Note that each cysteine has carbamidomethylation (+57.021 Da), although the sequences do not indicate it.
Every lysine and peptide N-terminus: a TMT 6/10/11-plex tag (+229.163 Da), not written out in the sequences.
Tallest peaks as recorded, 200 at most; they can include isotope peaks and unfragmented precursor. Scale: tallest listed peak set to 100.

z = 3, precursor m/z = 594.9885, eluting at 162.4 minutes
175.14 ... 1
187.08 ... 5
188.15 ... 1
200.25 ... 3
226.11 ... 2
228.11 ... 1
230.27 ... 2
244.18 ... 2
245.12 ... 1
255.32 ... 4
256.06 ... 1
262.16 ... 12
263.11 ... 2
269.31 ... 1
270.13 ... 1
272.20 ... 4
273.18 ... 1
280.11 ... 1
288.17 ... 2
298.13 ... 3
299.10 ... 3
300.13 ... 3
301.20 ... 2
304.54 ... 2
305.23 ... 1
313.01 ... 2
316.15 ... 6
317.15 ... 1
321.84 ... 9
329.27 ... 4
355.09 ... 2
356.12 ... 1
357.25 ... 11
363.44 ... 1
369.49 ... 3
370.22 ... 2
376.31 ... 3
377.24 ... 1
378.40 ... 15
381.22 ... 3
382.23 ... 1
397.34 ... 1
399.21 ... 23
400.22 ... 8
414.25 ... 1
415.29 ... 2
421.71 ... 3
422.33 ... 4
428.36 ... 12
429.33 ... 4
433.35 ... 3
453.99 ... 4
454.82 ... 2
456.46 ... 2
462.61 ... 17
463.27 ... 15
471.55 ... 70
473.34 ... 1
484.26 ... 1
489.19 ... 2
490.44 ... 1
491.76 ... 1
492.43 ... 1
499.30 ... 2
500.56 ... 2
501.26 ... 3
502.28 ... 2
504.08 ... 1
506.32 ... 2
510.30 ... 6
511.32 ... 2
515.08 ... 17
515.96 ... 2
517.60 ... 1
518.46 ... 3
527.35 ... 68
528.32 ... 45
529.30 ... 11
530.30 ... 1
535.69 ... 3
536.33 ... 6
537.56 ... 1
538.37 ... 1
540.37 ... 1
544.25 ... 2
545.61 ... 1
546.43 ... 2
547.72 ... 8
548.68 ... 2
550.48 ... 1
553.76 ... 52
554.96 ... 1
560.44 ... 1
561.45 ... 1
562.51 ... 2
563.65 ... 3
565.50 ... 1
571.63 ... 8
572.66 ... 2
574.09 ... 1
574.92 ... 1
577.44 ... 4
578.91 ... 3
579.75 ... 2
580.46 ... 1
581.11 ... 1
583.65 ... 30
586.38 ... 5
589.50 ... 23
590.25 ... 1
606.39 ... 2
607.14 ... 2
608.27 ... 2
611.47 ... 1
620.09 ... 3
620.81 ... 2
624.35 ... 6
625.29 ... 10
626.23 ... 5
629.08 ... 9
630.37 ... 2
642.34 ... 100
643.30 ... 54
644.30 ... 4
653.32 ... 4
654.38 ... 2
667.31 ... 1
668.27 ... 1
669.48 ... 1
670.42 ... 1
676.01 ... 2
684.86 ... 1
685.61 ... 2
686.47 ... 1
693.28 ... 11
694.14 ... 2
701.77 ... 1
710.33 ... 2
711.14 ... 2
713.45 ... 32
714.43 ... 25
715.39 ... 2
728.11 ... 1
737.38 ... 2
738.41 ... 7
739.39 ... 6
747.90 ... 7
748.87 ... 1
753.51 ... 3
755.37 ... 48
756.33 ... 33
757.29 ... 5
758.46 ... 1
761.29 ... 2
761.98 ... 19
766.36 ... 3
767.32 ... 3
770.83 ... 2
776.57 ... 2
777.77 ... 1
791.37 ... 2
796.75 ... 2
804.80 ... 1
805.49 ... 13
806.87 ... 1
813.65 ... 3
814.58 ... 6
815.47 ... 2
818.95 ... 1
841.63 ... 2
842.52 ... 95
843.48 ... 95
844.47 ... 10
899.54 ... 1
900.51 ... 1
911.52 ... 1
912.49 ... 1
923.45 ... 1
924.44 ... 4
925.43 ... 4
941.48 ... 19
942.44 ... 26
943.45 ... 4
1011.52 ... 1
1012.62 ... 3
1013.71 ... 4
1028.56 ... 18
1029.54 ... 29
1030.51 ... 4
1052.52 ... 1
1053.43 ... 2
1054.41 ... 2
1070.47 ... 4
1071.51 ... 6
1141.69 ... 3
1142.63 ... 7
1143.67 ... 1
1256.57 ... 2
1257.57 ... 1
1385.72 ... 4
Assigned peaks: 262.16 = y_2, 399.21 = y_3, 642.34 = y_5, 321.84 = y_5^2+, 755.37 = y_6, 378.40 = y_6^2+, 941.48 = y_7, 471.55 = y_7^2+, 1070.47 = y_8, 1256.57 = y_9, 629.08 = y_9^2+, 329.27 = b_1, 428.36 = b_2, 527.35 = b_3, 713.45 = b_4, 357.25 = b_4^2+, 842.52 = b_5, 1028.56 = b_6, 515.08 = b_6^2+, 1141.69 = b_7, 693.28 = b_9^2+, 381.22 = y_3-H2O, 625.29 = y_5-NH3, 737.38 = y_6-H2O, 400.22 = y_3 isotope, 429.33 = b_2 isotope, 626.23 = y_5-NH3 isotope, 643.30 = y_5 isotope, 1257.57 = y_9 isotope
Leading candidate: VVVWEWLNEHSR (firm)
Modified residues: only the fixed ones; Matched intensity: 45%; Backbone bonds with an ion: 9 of 11; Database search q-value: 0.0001; Protein's organism: Homo sapiens; Observed mass: 1781.944 Da; Stretches of unproven order: N8-E9, S11-R12

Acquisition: Taxon: Homo sapiens. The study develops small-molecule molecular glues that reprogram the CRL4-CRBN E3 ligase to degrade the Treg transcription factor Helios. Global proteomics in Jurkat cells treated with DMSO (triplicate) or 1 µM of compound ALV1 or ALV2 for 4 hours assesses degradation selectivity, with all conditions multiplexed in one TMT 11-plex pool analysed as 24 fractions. Conditions of this sample: run type: fraction series; strain: Jurkat; material: cells; health: T-cell acute lymphoblastic leukemia cell line; time: 4 hours; tmt channels: vehicle (DMSO) x3, ALV1 1 µM, ALV2 1 µM; fraction: 3. The proteins underwent trypsin digestion. Data were collected with CID fragmentation on Orbitrap Fusion Lumos. Fragments were measured at unit resolution, so match them within 0.5 m/z.